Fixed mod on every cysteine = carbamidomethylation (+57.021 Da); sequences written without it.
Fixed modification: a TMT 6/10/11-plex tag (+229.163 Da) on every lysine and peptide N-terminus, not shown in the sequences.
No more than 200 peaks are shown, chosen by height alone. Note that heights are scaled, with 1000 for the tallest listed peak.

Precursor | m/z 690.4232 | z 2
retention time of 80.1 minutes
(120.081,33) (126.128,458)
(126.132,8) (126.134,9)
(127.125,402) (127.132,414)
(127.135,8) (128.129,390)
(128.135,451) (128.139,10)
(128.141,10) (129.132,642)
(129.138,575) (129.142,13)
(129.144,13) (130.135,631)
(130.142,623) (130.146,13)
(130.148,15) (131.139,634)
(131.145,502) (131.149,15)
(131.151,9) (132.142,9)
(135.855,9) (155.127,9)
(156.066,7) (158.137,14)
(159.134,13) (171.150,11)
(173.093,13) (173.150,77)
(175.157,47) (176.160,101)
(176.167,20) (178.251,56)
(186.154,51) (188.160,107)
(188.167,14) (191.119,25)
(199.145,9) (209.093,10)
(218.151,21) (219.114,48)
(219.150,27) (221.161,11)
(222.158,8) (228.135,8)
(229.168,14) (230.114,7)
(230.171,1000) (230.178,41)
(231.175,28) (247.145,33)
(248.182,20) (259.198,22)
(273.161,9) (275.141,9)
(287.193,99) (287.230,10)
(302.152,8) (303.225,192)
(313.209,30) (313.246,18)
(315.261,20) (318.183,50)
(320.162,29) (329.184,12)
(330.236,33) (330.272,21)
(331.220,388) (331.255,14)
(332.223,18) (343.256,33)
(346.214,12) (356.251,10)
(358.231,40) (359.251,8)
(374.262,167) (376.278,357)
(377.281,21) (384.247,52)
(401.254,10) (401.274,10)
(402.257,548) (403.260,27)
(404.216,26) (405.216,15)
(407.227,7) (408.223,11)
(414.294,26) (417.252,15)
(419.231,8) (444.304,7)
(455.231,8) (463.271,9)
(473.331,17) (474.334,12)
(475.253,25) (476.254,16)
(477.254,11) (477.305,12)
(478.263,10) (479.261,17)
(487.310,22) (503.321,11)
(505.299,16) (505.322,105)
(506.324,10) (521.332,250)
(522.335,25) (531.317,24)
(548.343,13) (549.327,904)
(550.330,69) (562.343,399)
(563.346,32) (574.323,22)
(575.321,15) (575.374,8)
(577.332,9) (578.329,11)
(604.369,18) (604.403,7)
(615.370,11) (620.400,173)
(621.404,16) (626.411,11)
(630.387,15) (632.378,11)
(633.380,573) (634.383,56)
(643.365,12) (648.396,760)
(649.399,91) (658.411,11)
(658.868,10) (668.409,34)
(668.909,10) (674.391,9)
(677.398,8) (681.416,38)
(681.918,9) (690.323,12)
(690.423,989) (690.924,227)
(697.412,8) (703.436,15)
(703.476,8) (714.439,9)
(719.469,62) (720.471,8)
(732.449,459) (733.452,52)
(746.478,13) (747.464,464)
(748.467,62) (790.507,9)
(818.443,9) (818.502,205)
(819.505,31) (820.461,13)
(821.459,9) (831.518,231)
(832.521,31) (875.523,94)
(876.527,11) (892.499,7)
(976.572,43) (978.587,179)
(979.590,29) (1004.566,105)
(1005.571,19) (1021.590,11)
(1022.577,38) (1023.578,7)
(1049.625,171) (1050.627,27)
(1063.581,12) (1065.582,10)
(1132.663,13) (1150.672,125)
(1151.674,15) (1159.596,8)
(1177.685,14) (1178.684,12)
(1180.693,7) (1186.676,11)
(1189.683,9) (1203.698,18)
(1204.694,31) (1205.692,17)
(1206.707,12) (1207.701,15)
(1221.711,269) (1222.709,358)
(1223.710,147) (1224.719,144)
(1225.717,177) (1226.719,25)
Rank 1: TAFVVAGEK 0.99
Mods: only the fixed ones
Calculated monoisotopic mass: 1378.8226 Da
Error: +6.7 ppm
Intensity explained: 83%
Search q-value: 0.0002
Organism: Desulfitobacterium hafniense
Neutral mass: 1378.832 Da
Stretches of unproven order: none
Annotated peaks: 376.278 = y1; 505.322 = y2; 562.343 = y3; 633.380 = y4; 732.449 = y5; 831.518 = y6; 978.587 = y7; 1049.625 = y8; 331.220 = b1; 402.257 = b2; 549.327 = b3; 648.396 = b4; 747.464 = b5; 818.502 = b6; 875.523 = b7; 1004.566 = b8; 359.251 = y1-NH3; 487.310 = y2-H2O; 615.370 = y4-H2O; 714.439 = y5-H2O; 384.247 = b2-H2O; 531.317 = b3-H2O; 630.387 = b4-H2O; 303.225 = a1; 374.262 = a2; 521.332 = a3; 620.400 = a4; 719.469 = a5; 790.507 = a6; 976.572 = a8; 681.416 = precursor-H2O++; 690.423 = precursor++; 171.150 = int VV-CO; 191.119 = int AF-CO; 199.145 = int VV; 219.114 = int AF; 219.150 = int FV-CO; 228.135 = int VAG; 247.145 = int FV; 318.183 = int AFV; 346.214 = int FVV; 417.252 = int AFVV; 120.081 = imm(F); 230.171 = cleaved tag; 126.128 = reporter ion; 126.132 = reporter ion; 126.134 = reporter ion; 127.125 = reporter ion; 127.132 = reporter ion; 127.135 = reporter ion; 128.129 = reporter ion; 128.135 = reporter ion; 128.139 = reporter ion; 128.141 = reporter ion; 129.132 = reporter ion; 129.138 = reporter ion; 129.142 = reporter ion; 129.144 = reporter ion; 130.135 = reporter ion; 130.142 = reporter ion; 130.146 = reporter ion; 130.148 = reporter ion; 131.139 = reporter ion; 131.145 = reporter ion; 131.149 = reporter ion; 131.151 = reporter ion; 231.175 = cleaved tag iso1; 332.223 = b1 iso1; 377.281 = y1 iso1; 403.260 = b2 iso1; 506.324 = y2 iso1; 522.335 = a3 iso1; 550.330 = b3 iso1; 563.346 = y3 iso1; 621.404 = a4 iso1; 634.383 = y4 iso1; 649.399 = b4 iso1; 681.918 = precursor-H2O++ iso1; 690.924 = precursor++ iso1; 720.471 = a5 iso1; 733.452 = y5 iso1; 748.467 = b5 iso1; 819.505 = b6 iso1; 832.521 = y6 iso1; 876.527 = b7 iso1; 979.590 = y7 iso1; 1005.571 = b8 iso1; 1050.627 = y8 iso1

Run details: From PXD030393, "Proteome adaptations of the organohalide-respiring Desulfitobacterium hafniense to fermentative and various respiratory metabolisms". Taxon: Desulfitobacterium hafniense DCB-2. The sample was digested using trypsin. Spectra from Orbitrap Fusion Lumos, fragmentation method HCD.